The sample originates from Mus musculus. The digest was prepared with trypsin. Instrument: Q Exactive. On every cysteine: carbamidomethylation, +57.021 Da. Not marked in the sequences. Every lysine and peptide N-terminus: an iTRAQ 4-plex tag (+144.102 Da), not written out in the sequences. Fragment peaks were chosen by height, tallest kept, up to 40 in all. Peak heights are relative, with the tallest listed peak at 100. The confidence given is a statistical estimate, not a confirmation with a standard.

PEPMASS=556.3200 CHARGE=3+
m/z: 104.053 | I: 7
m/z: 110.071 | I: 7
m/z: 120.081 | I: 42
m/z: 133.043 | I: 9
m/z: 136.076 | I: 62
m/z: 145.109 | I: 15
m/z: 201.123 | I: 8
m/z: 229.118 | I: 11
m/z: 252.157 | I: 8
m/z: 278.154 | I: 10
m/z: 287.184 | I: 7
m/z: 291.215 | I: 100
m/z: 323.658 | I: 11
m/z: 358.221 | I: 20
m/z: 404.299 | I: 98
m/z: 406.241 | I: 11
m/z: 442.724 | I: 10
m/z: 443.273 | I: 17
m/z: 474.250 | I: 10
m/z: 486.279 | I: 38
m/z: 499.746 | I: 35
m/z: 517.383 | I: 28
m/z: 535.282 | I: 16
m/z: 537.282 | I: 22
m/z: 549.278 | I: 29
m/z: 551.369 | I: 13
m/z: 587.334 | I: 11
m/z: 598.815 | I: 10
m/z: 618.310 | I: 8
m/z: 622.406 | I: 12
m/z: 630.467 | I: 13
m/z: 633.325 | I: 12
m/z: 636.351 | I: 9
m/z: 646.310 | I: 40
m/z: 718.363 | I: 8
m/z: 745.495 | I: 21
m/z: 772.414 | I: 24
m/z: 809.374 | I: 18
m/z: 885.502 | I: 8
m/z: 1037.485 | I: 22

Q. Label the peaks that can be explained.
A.
291.22 y1 +K
404.30 y2 +I
517.38 y3 +I
630.47 y4 +L
745.50 y5 +D
287.18 b2 +AA
358.22 b3 +A
486.28 b4 +Q
646.31 b5 +C
809.37 b6 +Y
1037.49 b8 +ID
201.12 int. ID-28
229.12 int. ID
133.04 Imm-C(cam)
136.08 Imm-Y
145.11 intact tag

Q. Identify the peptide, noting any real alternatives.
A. AAAQCYIDLIIK
Est. probability: 99%
Runners-up: none found

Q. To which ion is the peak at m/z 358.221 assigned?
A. The ion at m/z 358.221 is b3, corresponding to the first 3 residues (AAA), charge 1+.

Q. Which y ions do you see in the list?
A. y1, y2, y3, y4 and y5.

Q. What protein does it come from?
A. Coatomer subunit beta (Copb1, Q9JIF7), residues 280 to 291.